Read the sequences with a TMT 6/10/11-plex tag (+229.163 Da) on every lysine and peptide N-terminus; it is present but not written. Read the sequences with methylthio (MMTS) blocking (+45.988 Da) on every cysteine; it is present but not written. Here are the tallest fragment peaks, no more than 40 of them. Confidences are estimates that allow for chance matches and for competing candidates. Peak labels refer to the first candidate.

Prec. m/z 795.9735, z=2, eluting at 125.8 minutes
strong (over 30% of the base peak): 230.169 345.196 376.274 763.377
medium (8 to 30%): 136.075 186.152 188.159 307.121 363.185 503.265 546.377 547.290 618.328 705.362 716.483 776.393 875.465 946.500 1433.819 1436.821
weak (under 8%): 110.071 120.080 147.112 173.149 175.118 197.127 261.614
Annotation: 230.169 cleaved tag; 345.196 b1; 376.274 y1; 546.377 y3; 547.290 b3; 618.328 b4; 705.362 b5; 716.483 y5; 776.393 b6; 875.465 b7; 946.500 b8
Candidate sequences:
1) DTTASAVAVGLK	secure
PTMs: only the fixed ones
Calculated monoisotopic mass: 1589.9394 Da
Intensity explained: 65%
Bond coverage: 9 of 11
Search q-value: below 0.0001
Source protein: Trifunctional enzyme subunit alpha, mitochondrial (Hadha, Q64428)
Protein's organism: Rattus norvegicus
Observed mass: 1589.932 Da

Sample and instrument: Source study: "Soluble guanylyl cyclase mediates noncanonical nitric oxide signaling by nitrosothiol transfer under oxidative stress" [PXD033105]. Organisms in this study: Mus musculus and Rattus norvegicus. The peptides result from digestion with trypsin. Instrument: Q Exactive HF.